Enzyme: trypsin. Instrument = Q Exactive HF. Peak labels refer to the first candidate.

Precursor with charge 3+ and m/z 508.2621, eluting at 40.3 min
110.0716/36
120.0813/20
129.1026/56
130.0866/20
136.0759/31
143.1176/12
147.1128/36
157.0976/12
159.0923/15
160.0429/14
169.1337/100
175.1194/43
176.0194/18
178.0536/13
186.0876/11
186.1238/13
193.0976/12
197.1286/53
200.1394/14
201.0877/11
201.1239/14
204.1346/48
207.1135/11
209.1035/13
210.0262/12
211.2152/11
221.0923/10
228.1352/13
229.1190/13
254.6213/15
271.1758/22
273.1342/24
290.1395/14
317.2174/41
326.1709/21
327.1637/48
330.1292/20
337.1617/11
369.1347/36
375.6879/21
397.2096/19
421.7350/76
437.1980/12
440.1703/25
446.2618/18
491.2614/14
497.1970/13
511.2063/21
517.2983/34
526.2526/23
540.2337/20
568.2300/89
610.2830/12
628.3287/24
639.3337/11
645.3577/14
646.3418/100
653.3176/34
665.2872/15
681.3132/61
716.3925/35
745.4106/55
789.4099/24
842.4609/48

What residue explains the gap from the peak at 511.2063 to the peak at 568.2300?
Gap 57.0237: glycine (G), residue mass 57.0215.

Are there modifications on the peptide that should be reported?
Yes, the peptide bears carbamidomethylation on C2.

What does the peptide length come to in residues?
Residues: 15.

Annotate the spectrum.
y1 +K at 147.1128, y2 +G at 204.1346, y3 +L at 317.2174, y4 +E at 446.2618, y5 +A at 517.2983, y6 +E at 646.3418, y7 +V at 745.4106, y8 +P at 842.4609, y8^2 at 421.7350, b3 +AC[+57.0215]H at 369.1347, b4 +A at 440.1703, b5 +A at 511.2063, b6 +G at 568.2300, b7 +I at 681.3132, y1-H2O at 129.1026, y1-NH3 at 130.0866, y2-H2O at 186.1238, y6-H2O at 628.3287, a6 at 540.2337, a7 at 653.3176, int(PV-CO) at 169.1337, int(PV) at 197.1286, int(EA) at 201.0877, int(VE-CO) at 201.1239, int(HA) at 209.1035, int(VE) at 229.1190, int(PVE) at 326.1709, int(EAE) at 330.1292, int(HAAG) at 337.1617, int(PVEA) at 397.2096, int(PVEAE) at 526.2526, int(PVEAEL) at 639.3337, immonium H at 110.0716

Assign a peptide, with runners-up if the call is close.
AC[+57.0215]HAAGIPVEAELGK, probability 0.99

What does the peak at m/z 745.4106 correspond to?
You are looking at y7 at m/z 745.4106, which corresponds to the last 7 residues (VEAELGK), charge 1+.

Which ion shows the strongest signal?
The ion at m/z 646.3418 is y6, corresponding to the last 6 residues (EAELGK), charge 1+.